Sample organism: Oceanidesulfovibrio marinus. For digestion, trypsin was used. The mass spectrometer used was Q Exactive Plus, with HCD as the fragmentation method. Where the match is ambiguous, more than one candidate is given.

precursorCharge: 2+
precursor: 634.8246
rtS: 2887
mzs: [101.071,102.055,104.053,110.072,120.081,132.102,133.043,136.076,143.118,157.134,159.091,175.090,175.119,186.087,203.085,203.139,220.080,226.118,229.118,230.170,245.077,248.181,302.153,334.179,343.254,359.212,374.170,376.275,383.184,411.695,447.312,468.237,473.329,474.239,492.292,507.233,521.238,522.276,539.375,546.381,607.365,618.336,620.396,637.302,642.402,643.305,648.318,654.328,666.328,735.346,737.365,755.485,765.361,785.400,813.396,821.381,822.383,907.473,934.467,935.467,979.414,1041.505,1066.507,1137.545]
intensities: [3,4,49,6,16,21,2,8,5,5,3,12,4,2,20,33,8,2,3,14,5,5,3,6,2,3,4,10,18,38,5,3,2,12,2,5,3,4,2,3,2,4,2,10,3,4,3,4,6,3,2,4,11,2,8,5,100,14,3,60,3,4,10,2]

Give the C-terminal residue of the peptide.
L/I, leucine or isoleucine.

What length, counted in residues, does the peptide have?
Residue count: 9.

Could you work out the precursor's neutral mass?
1267.635 Da, the result of (m/z minus 1.00728) times 2.

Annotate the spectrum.
immonium Q (101.071); immonium E (102.055); immonium M (104.053); y1 (132.102); immonium Y (136.076); internal MA-CO (175.090); internal QG (186.087); internal MA (203.085); y2 (203.139); whole tag (230.170); internal GLM (302.153); y3 (334.179); b1 (359.212); b2 (474.239); b3 (637.302); a4 (737.365); b4 (765.361); b5 (822.383); a6 (907.473); b6 (935.467); b7 (1066.507); b8 (1137.545)

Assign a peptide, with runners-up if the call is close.
[TMT6plex]-EDYQGLMAL
Confidence in the match: 0.99

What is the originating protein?
Glycine--tRNA ligase beta subunit (glyS, A0A6M4X901), residues 635 to 643.

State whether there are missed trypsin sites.
It has none.

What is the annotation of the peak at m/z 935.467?
The peak at m/z 935.467 is assigned to b6, which represents the first 6 residues (EDYQGL), charge 1+.

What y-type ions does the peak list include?
y1, y2 and y3.